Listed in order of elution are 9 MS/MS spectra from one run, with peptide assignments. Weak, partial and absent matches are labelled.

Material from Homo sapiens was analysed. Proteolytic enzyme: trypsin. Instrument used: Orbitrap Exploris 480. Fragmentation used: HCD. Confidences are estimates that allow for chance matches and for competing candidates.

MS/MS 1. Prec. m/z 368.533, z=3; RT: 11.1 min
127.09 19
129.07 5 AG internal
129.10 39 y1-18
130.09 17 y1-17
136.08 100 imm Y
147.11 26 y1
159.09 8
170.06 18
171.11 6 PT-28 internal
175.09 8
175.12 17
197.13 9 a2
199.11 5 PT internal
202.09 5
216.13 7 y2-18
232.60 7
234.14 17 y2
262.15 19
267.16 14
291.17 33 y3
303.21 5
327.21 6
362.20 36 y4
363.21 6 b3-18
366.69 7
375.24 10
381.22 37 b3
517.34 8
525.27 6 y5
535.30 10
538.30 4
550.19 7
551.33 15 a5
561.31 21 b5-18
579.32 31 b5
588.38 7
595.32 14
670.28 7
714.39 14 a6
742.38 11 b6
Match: [-18.0106]-EIRPTYAGSK (confidence 70%) / none of these (confidence 30%)

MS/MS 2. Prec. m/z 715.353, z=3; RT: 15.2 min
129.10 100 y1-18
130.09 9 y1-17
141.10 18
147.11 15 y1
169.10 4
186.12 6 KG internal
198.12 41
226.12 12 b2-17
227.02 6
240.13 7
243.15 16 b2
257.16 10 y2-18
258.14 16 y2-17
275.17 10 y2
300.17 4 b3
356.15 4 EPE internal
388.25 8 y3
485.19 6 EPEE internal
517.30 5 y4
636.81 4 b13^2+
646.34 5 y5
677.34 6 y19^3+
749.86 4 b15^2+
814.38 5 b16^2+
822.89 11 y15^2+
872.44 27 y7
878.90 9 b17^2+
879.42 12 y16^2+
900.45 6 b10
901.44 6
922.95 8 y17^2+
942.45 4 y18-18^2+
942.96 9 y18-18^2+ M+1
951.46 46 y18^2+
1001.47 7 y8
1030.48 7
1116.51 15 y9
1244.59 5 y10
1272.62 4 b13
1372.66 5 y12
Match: [+57.0215]-GKGSLGSQGAKDEPEEELQK (confidence 45%) / GK[+57.0215]GSLGSQGAKDEPEEELQK (confidence 30%) / none of these (confidence 25%)

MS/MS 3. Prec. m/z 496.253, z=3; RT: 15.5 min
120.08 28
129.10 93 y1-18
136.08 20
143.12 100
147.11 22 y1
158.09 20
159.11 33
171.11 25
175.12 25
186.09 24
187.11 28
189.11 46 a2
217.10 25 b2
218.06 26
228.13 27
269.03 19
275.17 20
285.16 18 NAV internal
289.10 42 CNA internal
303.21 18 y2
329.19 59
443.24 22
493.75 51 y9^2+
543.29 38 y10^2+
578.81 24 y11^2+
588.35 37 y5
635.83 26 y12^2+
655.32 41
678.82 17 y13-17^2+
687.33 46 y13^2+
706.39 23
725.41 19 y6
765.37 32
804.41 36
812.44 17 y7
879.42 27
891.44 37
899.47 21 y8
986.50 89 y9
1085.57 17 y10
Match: ICNAVSSSHGLDRK (confidence 99%)
From protein: Histone acetyltransferase KAT6A (KAT6A, Q92794)

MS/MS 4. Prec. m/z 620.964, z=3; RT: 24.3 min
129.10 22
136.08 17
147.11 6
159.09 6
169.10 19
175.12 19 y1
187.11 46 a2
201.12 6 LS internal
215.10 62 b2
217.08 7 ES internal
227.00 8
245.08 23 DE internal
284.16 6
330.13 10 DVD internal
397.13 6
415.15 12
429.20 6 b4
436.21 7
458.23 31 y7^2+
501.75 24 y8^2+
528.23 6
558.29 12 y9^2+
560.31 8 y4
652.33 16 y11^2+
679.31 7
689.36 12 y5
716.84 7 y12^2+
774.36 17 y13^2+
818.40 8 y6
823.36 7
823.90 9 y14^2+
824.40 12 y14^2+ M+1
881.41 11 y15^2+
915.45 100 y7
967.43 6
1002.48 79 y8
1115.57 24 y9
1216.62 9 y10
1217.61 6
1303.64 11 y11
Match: VDVDESTLSPEEQKER (confidence 99%)
From protein: Splicing factor 3B subunit 1 (SF3B1, O75533)

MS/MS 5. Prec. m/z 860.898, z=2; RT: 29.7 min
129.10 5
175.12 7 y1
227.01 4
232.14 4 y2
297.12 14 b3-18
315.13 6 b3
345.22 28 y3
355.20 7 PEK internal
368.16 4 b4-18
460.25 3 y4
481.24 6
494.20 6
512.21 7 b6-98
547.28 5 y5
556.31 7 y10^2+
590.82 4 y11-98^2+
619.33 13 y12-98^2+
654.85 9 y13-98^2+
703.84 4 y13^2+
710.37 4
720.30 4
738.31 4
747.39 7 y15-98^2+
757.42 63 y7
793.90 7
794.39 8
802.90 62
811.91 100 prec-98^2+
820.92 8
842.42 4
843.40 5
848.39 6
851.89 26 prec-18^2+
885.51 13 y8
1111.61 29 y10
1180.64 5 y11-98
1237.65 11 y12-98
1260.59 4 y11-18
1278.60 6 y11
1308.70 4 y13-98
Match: EGQAGS[+79.9663]PEKPLSDLGR (confidence 99%)

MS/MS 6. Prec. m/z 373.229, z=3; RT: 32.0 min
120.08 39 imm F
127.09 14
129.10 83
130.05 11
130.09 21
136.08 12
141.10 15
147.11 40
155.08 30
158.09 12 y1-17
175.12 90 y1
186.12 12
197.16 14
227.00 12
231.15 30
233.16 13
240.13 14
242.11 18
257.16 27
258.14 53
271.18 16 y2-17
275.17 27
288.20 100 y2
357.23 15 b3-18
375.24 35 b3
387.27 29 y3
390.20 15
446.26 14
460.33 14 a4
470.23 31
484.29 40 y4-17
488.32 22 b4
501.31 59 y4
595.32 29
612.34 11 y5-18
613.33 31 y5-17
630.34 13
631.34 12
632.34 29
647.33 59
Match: KVFLENVIR (confidence 99%)
From protein: Histone H4 (H4C1, P62805)

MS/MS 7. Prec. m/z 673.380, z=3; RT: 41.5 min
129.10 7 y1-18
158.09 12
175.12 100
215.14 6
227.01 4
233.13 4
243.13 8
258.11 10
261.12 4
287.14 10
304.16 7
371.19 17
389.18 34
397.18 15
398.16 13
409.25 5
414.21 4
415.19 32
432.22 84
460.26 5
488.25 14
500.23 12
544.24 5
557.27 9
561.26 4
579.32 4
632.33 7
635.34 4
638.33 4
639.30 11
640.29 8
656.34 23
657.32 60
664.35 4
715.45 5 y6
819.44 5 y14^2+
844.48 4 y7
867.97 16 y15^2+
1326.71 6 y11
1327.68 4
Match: LGLPPLTPEQQEALQK[+57.0215]AK (confidence 35%) / none of these (confidence 65%)

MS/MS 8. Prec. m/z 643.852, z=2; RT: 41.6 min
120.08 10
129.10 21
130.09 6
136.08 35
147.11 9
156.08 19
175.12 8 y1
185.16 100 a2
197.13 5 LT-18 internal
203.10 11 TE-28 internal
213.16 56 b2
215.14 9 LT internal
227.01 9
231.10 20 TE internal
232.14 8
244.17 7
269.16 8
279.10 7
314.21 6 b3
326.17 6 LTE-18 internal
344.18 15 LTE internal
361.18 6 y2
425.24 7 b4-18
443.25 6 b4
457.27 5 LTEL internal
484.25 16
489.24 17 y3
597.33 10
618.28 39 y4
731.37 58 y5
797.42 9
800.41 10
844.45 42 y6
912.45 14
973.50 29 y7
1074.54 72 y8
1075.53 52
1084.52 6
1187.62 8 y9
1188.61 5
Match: VLTELLEQE[+57.0215]R (confidence 70%) / none of these (confidence 30%)

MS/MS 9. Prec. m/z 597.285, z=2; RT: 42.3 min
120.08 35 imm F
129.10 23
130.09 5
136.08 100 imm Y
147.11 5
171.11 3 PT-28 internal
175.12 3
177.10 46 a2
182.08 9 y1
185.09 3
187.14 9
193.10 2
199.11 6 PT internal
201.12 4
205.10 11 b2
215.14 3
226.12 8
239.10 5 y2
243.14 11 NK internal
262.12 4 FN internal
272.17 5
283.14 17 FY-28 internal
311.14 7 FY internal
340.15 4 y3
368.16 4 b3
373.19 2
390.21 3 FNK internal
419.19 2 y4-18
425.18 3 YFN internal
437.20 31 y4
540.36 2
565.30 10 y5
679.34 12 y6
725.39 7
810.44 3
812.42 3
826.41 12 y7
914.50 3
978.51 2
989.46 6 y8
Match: GFYFNKPTGY (confidence 99%)
From protein: Insulin-like growth factor 1 (IGF1, P05019)